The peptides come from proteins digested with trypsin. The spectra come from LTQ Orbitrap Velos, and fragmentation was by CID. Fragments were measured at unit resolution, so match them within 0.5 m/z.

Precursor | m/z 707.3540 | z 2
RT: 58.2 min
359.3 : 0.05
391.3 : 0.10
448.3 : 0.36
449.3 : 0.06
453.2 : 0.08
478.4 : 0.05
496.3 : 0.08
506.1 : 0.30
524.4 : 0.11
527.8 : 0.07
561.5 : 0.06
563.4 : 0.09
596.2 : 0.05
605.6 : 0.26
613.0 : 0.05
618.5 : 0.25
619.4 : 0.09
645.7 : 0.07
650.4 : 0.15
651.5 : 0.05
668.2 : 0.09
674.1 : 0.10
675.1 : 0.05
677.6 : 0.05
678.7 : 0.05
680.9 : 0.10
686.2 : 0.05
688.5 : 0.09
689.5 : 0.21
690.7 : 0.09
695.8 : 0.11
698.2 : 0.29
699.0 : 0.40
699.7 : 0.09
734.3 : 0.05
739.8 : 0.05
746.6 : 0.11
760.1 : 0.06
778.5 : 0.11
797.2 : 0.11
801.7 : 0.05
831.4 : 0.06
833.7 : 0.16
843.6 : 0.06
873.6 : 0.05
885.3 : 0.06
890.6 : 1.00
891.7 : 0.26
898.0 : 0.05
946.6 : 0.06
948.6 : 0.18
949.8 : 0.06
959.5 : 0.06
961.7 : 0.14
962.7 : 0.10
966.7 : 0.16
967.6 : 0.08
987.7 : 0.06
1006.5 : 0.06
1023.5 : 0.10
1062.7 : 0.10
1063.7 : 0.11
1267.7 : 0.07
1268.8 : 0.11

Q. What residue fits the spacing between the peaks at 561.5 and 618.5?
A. Peak-to-peak difference 57.0; matches glycine (G), residue mass 57.0.

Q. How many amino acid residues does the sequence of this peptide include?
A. The peptide is 14 residues long.

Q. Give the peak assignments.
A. 391.3 y3, 448.3 y4, 449.3 y4 isotope, 453.2 b4, 496.3 a5, 524.4 b5, 561.5 y5, 563.4 b6-18, 605.6 y12^2, 618.5 y6, 619.4 y6 isotope, 650.4 b7-18, 651.5 b7-18 isotope, 746.6 y7, 778.5 b8-18, 833.7 y8, 873.6 y9-17, 890.6 y9, 891.7 y9 isotope, 948.6 b10-18, 949.8 b10-18 isotope, 961.7 y10, 962.7 y10 isotope, 966.7 b10, 967.6 b10 isotope, 1023.5 b11, 1062.7 y11, 1267.7 b13

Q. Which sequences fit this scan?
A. GFFTAGSQGLGPFK
Certainty: high, 99%

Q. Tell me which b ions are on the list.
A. b4, b5, b10, b11 and b13.

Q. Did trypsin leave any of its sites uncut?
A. Missed sites: 0.

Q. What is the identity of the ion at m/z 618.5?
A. That's y6 at m/z 618.5, in other words the last 6 residues (GLGPFK), charge 1+.